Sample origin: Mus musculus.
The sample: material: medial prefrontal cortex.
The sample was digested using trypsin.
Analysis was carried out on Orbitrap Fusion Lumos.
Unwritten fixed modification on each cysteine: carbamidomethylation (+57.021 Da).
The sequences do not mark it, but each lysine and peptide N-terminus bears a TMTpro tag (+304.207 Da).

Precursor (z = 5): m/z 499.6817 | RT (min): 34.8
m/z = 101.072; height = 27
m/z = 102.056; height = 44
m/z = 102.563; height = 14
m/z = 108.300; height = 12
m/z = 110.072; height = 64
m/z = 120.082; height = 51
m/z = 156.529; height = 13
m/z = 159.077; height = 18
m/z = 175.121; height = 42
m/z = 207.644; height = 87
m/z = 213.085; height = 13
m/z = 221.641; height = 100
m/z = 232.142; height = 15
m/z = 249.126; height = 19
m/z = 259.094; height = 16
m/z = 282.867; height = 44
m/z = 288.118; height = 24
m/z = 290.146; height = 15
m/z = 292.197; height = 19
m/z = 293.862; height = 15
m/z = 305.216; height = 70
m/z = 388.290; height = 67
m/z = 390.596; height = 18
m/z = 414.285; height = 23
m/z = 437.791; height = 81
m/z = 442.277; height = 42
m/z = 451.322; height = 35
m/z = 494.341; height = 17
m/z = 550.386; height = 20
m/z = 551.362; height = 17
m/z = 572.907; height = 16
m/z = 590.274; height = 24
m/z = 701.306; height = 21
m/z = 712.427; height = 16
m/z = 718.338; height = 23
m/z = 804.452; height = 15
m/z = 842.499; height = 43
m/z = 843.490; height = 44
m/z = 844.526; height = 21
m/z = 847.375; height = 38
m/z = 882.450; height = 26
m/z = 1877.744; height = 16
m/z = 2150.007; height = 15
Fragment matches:
175.121,y1
290.146,y2
590.274,y4
718.338,y5
847.375,y6
442.277,b1
221.641,b1²⁺
437.791,b2²⁺
292.197,b2³⁺
494.341,b3²⁺
701.306,y5-NH3
414.285,a1
159.077,SA internal
101.072,Q immonium
102.056,E immonium
110.072,H immonium
120.082,F immonium
305.216,whole tag
ID: HKLLSAEFLEQHYDR - high
Molecular formula: C101[13C]14H178N26[15N]4O31; Calculated monoisotopic mass: 2493.3625 Da; Precursor error: +3.8 ppm; Matched intensity: 53%; Cleavages seen: 8 of 14; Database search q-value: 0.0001; Protein: Calcium-binding protein 39 (Cab39, Q06138); Residues: 195-209; Taxon: Mus musculus; Precursor neutral mass: 2493.372 Da; Stretches of unproven order: L4-L9, H12-Y13